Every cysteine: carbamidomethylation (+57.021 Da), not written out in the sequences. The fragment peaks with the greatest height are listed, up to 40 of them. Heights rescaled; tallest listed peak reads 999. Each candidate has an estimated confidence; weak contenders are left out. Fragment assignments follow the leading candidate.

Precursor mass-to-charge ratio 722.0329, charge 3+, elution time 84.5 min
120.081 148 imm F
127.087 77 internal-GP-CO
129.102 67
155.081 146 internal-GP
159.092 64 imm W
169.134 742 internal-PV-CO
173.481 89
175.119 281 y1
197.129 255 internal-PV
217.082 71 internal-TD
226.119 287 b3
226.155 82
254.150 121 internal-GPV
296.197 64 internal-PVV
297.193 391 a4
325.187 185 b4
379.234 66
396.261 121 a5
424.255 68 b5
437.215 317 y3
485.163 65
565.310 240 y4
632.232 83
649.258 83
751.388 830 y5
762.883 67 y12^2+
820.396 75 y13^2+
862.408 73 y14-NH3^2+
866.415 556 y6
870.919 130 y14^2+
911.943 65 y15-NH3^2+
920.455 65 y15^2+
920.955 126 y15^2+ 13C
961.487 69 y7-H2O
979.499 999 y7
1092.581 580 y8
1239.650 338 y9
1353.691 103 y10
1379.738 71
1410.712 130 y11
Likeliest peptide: AGPVVTDNGNFILDWKFDR
How sure: near certain, 99%
PTMs: none | Theoretical neutral mass: 2163.0749 Da | Precursor error: +0.9 ppm | Matched intensity: 93% | Bond coverage: 15 of 18 | Precursor neutral mass: 2163.077 Da

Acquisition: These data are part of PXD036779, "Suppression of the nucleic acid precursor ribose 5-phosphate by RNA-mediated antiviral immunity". Sample species: Homo sapiens. Conditions of this sample: strain: HEK293 (PKR suppressed); material: cells; time: 48 h after transfection; extract: GFP-Trap pull-down, tryptic digest. Peptides were produced with trypsin as the protease. The instrument used was Orbitrap Fusion.